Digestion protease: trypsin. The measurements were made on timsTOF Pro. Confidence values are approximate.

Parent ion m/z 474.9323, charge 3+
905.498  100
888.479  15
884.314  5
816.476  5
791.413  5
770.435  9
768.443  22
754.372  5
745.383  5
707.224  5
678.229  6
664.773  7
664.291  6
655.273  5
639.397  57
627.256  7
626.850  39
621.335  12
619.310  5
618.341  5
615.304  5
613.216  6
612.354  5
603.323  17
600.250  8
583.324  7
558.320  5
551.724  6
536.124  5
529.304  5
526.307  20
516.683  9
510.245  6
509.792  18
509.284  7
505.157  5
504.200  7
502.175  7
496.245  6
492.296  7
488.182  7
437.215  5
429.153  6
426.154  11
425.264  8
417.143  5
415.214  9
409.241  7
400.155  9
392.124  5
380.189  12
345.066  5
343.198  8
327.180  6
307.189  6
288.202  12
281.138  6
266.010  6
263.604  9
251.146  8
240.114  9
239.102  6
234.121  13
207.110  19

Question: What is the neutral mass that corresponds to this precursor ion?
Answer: M = (m/z − 1.00728) × 3 = 1421.775 Da.

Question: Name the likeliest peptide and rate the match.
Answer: GLSFIHELTHIR (prob. 99%)

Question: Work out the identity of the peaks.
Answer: y2 (288.20), y3 (425.26), y4-17 (509.28), y8^2 (509.79), y4 (526.31), y9^2 (583.32), y10-17^2 (618.34), y10^2 (626.85), y5 (639.40), y6 (768.44), y7-17 (888.48), y7 (905.50)

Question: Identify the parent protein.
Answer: Ceramide hydroxylase (cerH, A0A0H3C677), residues 70 to 81.

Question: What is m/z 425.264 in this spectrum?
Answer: Peak at m/z 425.264, assigned y3: the last 3 residues (HIR), charge 1+.